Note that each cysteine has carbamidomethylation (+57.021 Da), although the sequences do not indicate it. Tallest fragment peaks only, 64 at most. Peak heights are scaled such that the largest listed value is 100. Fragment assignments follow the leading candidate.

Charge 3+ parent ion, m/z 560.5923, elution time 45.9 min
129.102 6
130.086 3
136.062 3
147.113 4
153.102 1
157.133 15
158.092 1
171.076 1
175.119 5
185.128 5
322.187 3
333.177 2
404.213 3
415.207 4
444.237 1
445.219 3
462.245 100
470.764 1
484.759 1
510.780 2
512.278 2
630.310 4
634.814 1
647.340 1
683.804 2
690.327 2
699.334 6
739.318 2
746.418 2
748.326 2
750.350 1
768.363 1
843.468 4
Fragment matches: 147.113 y1 +K | 333.177 y3 +GE | 404.213 y4 +A | 630.310 y6 +PE | 683.804 y12++ | 748.326 y13++ +E | 185.128 b2 +AL | 129.102 y1-H2O | 130.086 y1-NH3 | 699.334 y7-H3PO4 | 484.759 y9-H3PO4++ | 634.814 y12-H3PO4++ | 739.318 y13-H2O++ | 157.133 a2
Ranked matches:
1. ALENGELRS[+79.9663]PEAGEK - 0.99
Modifications: phosphorylation on S9 | Chemical formula: C66H111N20O29P | Calculated monoisotopic mass: 1678.7563 Da | Precursor error: -0.8 ppm | Explained intensity: 28% | Organism: Macaca mulatta | Measured neutral mass: 1678.755 Da

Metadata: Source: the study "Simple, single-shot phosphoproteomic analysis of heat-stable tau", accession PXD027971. The study's record names Macaca mulatta and Rattus norvegicus. Enzyme used for proteolysis: trypsin. The instrument was Q Exactive.